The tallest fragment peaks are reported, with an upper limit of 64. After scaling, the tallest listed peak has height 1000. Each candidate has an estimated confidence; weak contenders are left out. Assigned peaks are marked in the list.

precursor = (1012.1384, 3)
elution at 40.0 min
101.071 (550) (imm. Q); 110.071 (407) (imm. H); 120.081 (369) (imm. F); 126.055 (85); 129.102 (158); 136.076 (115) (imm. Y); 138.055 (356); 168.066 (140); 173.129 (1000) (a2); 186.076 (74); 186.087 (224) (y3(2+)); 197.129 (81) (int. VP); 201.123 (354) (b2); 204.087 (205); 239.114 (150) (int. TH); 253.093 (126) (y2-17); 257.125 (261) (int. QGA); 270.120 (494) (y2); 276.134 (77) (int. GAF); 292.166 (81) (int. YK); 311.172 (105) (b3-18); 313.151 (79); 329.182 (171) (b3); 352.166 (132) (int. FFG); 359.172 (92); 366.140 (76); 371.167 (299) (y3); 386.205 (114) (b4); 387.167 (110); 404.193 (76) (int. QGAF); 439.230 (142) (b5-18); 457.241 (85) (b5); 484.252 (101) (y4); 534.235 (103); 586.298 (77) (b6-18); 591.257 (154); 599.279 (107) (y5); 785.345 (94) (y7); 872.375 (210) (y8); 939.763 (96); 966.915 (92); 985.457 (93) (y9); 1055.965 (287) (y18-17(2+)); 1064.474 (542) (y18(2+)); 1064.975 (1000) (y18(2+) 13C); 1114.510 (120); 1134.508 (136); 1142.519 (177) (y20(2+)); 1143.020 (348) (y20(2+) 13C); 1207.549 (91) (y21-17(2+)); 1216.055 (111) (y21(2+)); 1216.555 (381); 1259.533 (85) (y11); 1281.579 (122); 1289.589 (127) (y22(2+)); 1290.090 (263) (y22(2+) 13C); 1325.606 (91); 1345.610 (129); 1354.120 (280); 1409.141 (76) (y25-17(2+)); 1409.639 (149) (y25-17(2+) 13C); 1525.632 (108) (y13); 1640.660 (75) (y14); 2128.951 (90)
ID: TVQGAFFGVPVYKDHENC(cam)ISGEDITHN
Certainty: very high, 99%
Molecular formula: C133H196N36O44S | Calculated mass: 3033.3927 Da | Error: +0.2 ppm | Share of listed intensity explained: 75% | Bond coverage: 17 of 26 | Protein: Pregnancy zone protein (Pzp, Q61838) | Position in protein: 625-651 | Protein's organism: Mus musculus | Measured neutral mass: 3033.393 Da

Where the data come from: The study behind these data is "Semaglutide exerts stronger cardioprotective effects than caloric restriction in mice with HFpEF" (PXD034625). Species sampled: Mus musculus. Experimental condition: material: blood plasma. Protein digestion was performed with trypsin. Fragmentation by HCD.